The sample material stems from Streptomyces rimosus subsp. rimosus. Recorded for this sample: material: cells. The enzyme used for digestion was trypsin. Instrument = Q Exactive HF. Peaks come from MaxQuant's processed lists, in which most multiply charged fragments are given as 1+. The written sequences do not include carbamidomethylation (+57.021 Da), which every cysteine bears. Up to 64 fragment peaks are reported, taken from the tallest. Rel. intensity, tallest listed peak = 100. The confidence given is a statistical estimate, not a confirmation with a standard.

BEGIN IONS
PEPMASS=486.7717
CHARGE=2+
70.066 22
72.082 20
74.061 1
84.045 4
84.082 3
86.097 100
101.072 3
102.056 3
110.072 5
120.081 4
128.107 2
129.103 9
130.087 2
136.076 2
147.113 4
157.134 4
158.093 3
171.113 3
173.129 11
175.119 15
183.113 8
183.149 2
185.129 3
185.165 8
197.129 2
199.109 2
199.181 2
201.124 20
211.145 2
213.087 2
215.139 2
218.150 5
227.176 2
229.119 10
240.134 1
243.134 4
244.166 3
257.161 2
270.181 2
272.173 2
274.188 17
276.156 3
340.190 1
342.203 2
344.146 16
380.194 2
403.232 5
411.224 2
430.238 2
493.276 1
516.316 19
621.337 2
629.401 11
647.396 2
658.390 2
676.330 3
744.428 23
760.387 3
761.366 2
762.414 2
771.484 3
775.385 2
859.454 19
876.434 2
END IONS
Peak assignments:
175.119: y1+
274.188: y2+
403.232: y3+
516.316: y4+
629.401: y5+
744.428: y6+
859.454: y7+
229.119: b2+
344.146: b3+
158.093: y1-NH3+
257.161: y2-NH3+
201.124: a2+
199.181: internal IL-CO
215.139: internal LE-CO
227.176: internal IL
243.134: internal LE
342.203: internal DIL
72.082: Imm-V
84.045: Imm-E-H2O
86.097: Imm-L/I
102.056: Imm-E
Putative peptide: LDDILEVR (0.99)
Mods: none
Formula: C42H73N11O15
Theoretical neutral mass: 971.5288 Da
Precursor error: +0.1 ppm
Matched intensity: 67%
Bonds covered: 7 of 7
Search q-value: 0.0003
Protein match: dTDP-3-amino-3,6-dideoxy-alpha-D-galactopyranose transaminase (fdtB1, A0ABY3YU53)
Residues: 237-244
Protein's organism: Streptomyces rimosus
Order not shown by the fragments: none